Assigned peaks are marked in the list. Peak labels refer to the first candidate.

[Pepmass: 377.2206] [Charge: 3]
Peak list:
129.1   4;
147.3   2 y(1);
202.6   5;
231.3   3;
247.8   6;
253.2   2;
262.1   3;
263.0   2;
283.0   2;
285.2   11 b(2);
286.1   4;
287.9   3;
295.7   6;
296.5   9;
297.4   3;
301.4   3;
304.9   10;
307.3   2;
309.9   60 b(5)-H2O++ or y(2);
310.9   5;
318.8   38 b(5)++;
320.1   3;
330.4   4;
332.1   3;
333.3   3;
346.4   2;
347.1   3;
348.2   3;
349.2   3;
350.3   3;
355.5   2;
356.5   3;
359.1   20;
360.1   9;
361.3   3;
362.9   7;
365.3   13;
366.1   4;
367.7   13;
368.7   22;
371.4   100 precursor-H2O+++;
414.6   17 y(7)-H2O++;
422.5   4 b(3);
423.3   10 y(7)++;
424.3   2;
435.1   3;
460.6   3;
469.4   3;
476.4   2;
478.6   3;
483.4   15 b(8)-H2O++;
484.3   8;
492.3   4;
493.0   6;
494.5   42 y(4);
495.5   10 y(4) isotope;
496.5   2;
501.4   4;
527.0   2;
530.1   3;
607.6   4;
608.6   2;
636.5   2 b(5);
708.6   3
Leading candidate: RKHTLPSYK [95%]
Modified residues: none | Formula: C51H84N16O13 | Calculated monoisotopic mass: 1128.6404 Da | Error: -0.4 ppm | Explained intensity: 56% | Bonds covered: 4 of 8 | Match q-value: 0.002 | Protein match: PDZ domain-containing protein 8 (Pdzd8, B9EJ80) | Observed mass: 1128.640 Da

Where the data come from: Material from Mus musculus was analysed. FLAG immunoprecipitation from whole cell extracts, SDS-PAGE with silver staining, in-gel digestion implied, shotgun LC-MS/MS on an LTQ Orbitrap. Sample conditions: strain: Neuro2A; material: cells; extract: anti-FLAG immunoprecipitate, SDS-PAGE separated. The peptides result from digestion with trypsin. The spectra were recorded on LTQ Orbitrap. Expect fragment mass errors of up to 0.5 m/z.